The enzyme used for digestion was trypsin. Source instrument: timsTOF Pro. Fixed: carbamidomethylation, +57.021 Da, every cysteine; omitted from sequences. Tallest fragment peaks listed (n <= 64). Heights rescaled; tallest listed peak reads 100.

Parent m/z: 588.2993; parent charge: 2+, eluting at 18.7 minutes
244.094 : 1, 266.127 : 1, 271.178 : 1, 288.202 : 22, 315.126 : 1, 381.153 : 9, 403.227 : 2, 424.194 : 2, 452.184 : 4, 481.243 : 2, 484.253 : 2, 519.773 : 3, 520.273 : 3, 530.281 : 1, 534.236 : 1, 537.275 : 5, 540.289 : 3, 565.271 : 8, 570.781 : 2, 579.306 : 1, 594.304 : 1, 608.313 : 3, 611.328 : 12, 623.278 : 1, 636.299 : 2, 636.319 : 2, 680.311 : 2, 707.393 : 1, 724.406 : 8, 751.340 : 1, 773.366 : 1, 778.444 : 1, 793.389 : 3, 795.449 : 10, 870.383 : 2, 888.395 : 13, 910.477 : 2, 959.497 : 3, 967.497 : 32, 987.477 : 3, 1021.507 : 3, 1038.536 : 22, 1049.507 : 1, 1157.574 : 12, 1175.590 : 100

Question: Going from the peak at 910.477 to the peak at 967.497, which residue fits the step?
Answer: The distance between the peaks is 57.020, which fits the residue mass of glycine (G), 57.021.

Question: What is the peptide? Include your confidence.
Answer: HAGDAIAHDLR (99%)

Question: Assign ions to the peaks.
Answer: 288.202 [y2], 403.227 [y3], 540.289 [y4], 611.328 [y5], 724.406 [y6], 795.449 [y7], 910.477 [y8], 967.497 [y9], 484.253 [y9 2+], 1038.536 [y10], 519.773 [y10 2+], 266.127 [b3], 381.153 [b4], 452.184 [b5], 565.271 [b6], 636.319 [b7], 773.366 [b8], 888.395 [b9], 271.178 [y2-NH3], 594.304 [y5-NH3], 707.393 [y6-NH3], 1021.507 [y10-NH3], 870.383 [b9-H2O], 424.194 [a5], 537.275 [a6], 608.313 [a7], 579.306 [prec-H2O 2+], 1175.590 [prec], 244.094 [internal-AGD], 520.273 [y10 2+ M+1]